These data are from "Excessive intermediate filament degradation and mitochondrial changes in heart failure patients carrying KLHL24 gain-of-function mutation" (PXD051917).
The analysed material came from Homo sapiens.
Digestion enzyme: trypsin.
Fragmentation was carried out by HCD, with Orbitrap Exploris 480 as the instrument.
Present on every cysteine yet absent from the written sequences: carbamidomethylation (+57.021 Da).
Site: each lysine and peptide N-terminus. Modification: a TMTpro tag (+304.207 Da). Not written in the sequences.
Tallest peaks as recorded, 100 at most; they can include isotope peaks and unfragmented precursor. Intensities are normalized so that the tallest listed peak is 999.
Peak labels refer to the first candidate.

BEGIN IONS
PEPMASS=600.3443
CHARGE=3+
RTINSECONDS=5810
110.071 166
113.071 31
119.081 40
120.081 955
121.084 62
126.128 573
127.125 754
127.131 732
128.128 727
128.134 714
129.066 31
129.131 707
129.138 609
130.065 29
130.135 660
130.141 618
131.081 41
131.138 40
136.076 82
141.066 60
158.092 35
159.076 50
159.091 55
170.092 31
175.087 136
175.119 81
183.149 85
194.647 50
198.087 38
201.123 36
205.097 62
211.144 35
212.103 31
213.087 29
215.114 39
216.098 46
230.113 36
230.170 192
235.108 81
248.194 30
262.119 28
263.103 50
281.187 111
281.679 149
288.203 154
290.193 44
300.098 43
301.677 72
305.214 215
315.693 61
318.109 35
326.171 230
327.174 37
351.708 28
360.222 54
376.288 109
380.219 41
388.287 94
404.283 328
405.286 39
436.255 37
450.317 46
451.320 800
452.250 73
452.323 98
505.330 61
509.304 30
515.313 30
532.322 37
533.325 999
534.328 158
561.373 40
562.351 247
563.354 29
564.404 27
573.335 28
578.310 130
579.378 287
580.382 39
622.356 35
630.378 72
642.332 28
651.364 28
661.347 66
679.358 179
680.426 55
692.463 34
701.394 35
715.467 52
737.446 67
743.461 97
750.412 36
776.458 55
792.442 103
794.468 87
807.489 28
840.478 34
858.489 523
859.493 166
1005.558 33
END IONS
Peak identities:
120.08 → immonium F
121.08 → immonium F 13C
126.13 → tag reporter
127.13 → tag reporter
127.13 → tag reporter
128.13 → tag reporter
128.13 → tag reporter
129.13 → tag reporter
129.14 → tag reporter
130.14 → tag reporter
130.14 → tag reporter
131.08 → internal GT-CO
131.14 → tag reporter
141.07 → internal GT-H2O
159.08 → internal GT
183.15 → internal PL-CO
198.09 → internal GGT-H2O
205.10 → internal FG
211.14 → internal PL
212.10 → internal TQ-H2O
216.10 → internal GGT
230.11 → internal TQ
235.11 → internal DF-CO
262.12 → internal FGG
263.10 → internal DF
281.68 → y2-NH3++
290.19 → y2++
305.21 → intact tag
326.17 → internal PLD
327.17 → internal PLD 13C
360.22 → y4-H2O++
376.29 → a1
404.28 → b1
405.29 → b1 13C
451.32 → y1
452.32 → y1 13C
505.33 → a2
515.31 → b2-H2O
533.33 → b2
534.33 → b2 13C
562.35 → y2-NH3
563.35 → y2-NH3 13C
579.38 → y2
580.38 → y2 13C
630.38 → b3
680.43 → y3
715.47 → a4
737.45 → y4
743.46 → b4
776.46 → y5-H2O
794.47 → y5
840.48 → b5-H2O
858.49 → b5
859.49 → b5 13C
1005.56 → b6
Matches:
- VEPLDFGGTQK | very strong, 99%
Precursor error: -0.6 ppm | Matched intensity: 83% | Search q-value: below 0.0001 | Taxon: Homo sapiens | Order not shown by the fragments: none
Probable second peptide in the scan: M(ox)LGQMTDQVADLR/3 at m/z 599.98, with y1 175.12, y2 288.20, y5 573.34, b3 622.36, y6 701.39, b4 750.41